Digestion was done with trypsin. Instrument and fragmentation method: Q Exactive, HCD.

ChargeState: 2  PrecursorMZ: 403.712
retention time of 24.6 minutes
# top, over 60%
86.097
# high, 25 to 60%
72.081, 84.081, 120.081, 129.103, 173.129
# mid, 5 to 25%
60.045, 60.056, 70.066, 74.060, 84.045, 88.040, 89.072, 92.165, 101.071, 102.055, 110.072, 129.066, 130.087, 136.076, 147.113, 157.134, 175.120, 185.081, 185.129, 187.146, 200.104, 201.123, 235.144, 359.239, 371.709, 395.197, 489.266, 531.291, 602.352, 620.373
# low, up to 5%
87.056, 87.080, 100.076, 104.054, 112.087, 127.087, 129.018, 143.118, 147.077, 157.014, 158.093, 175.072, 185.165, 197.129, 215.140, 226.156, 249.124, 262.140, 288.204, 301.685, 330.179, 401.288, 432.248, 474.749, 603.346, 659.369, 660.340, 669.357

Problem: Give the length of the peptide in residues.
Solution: 8 amino acid residues.

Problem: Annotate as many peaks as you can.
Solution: 147.113 is y(1); 262.140 is y(2); 432.248 is y(4); 489.266 is y(5); 602.352 is y(6); 659.369 is y(7); 129.103 is y(1)-H2O; 130.087 is y(1)-NH3; 371.709 is p-CH4SO 2+; 395.197 is p-NH3 2+; 84.081 is imm K-NH3; 86.097 is imm L/I; 88.040 is imm D; 104.054 is imm M

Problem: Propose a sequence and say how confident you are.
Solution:
- M[Oxidation]GIGGLDK | confident, 99%

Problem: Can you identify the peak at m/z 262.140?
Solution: mz=262.140; ion=y(2); description=the last 2 residues (DK), charge 1+